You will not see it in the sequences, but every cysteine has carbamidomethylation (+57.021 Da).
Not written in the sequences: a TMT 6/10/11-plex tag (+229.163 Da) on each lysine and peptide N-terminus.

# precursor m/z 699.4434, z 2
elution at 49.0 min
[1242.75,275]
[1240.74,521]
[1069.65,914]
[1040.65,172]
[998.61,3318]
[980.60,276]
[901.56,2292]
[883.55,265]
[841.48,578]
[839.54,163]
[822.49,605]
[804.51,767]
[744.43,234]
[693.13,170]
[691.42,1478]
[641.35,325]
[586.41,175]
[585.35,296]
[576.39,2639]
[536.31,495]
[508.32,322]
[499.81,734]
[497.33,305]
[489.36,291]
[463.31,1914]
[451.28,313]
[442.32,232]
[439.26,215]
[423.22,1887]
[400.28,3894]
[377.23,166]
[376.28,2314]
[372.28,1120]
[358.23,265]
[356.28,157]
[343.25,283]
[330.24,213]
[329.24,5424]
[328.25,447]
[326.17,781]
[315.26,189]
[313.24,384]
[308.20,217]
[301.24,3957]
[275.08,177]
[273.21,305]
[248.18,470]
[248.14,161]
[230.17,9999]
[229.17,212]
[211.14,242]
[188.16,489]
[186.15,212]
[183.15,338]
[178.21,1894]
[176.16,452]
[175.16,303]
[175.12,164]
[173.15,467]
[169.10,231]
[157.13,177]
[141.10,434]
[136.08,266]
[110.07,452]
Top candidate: VAPPLDLSK, very high
Theoretical neutral mass: 1396.8695 Da | Mass error: +1.9 ppm | Intensity explained: 80% | Species: Mus musculus | Measured neutral mass: 1396.872 Da | Stretches of unproven order: none
Labelled peaks:
230.17	whole tag
329.24	b1
301.24	a1
400.28	b2
998.61	y7
576.39	y3
376.28	y1
901.56	y6
463.31	y2
423.22	internal PPLD
691.42	y4
372.28	a2
1069.65	y8
326.17	internal PLD
804.51	y5
499.81	y7 2+
822.49	b6
536.31	internal PPLDL
141.10	internal AP-CO
183.15	internal PL-CO
451.28	y6 2+
497.33	b3
980.60	y7-H2O
883.55	y6-H2O
211.14	internal PL
169.10	internal AP
308.20	internal PPL
439.26	internal PLDL

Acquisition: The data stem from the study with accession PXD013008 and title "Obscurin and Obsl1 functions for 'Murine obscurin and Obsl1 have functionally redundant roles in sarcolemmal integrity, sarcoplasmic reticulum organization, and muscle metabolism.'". This one is from Mus musculus. Sample conditions: run type: fraction series; material: soleus muscle. Cleaved with trypsin. MS instrument: LTQ Orbitrap Elite | fragmentation: HCD.